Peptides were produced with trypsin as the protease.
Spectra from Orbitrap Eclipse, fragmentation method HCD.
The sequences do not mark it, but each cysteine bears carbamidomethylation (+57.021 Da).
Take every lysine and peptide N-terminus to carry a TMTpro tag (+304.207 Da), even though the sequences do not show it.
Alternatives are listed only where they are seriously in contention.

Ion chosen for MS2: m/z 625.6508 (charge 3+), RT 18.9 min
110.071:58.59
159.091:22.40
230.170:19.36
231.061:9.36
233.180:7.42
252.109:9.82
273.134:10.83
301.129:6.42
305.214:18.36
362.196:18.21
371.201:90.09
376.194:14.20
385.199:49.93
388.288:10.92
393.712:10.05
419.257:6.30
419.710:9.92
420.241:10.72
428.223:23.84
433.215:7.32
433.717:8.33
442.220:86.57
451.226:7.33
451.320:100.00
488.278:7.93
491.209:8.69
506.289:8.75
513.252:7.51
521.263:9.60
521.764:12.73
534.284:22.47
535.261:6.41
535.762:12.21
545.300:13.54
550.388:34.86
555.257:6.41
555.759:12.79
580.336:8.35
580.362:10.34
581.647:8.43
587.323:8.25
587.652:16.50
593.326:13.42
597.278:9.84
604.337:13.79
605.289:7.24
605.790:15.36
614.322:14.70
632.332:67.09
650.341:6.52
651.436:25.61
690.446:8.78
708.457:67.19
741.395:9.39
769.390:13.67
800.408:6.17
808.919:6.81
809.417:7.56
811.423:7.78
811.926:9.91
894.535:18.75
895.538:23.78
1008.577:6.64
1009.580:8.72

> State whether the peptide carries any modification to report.
Yes. Modification entry: phosphorylation on S5.

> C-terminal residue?
Residue: lysine (K).

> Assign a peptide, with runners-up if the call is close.
#1 GGSGS[Phospho]HNWGTVK	90%
#2 GGS[Phospho]GSHNWGTVK	10%

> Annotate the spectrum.
110.071 is immonium H; 159.091 is immonium W; 252.109 is internal-HN; 273.134 is internal-NW-CO; 301.129 is internal-NW; 305.214 is tag ion; 385.199 is b6-H3PO4²⁺; 419.257 is b2; 442.220 is b7-H3PO4²⁺; 451.320 is y1; 488.278 is b3-H2O; 491.209 is b7²⁺; 506.289 is b3; 535.261 is b8-H3PO4²⁺; 545.300 is b4-H2O; 550.388 is y2; 632.332 is b5-H3PO4; 651.436 is y3; 690.446 is y4-H2O; 708.457 is y4; 769.390 is b6-H3PO4; 894.535 is y5; 1008.577 is y6

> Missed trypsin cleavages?
Missed sites: 0.

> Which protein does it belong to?
SERPINE1 mRNA-binding protein 1 (SERBP1, Q8NC51), residues 217 to 228.